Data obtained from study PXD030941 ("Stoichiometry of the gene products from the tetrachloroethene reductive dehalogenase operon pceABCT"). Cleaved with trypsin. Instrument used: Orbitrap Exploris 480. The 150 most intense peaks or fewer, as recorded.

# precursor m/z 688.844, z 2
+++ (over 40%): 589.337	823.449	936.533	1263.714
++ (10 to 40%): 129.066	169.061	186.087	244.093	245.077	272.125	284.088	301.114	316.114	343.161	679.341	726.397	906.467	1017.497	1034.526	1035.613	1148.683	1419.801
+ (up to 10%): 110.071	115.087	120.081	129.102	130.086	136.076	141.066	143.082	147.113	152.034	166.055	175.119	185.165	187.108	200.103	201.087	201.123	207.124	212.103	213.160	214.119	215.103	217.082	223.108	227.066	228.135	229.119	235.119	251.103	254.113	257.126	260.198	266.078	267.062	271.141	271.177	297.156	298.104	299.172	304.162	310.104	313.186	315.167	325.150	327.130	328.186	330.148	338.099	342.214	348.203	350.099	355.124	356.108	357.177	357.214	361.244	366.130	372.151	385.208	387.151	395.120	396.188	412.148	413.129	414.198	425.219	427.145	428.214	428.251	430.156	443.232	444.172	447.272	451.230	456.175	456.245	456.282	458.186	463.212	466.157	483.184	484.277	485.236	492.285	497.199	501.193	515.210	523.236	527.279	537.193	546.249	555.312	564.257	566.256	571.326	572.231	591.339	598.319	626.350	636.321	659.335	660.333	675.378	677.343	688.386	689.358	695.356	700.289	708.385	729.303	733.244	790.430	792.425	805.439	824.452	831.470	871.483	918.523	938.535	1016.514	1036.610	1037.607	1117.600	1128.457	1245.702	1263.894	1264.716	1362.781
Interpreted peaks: 175.119 is y1 +R | 304.162 is y2 +E | 451.230 is y3 +F | 566.256 is y4 +D | 679.341 is y5 +L | 792.425 is y6 +I | 906.467 is y7 +N | 1034.526 is y8 +Q | 129.066 is b2 +GA | 244.093 is b3 +D | 343.161 is b4 +V | 1016.514 is y8-H2O | 1017.497 is y8-NH3 | 325.150 is b4-H2O | 315.167 is a4 | 120.081 is Imm-F
ID: GADVQNILDFER
Confidence: 99%
Formula: C59H93N17O21
Theoretical neutral mass: 1375.6732 Da
Explained intensity: 15%
Cleavages seen: 10 of 11
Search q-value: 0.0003
Observed mass: 1375.673 Da
Stretches of unproven order: G1-A2
Likely co-fragmented peptide: SYDMDMIMNMK, charge 2, m/z 689.78; its peaks: 147.113 is y1 | 251.103 is b2 | 366.130 is b3 | 523.236 is y4 | 636.321 is y5 | 1128.457 is y9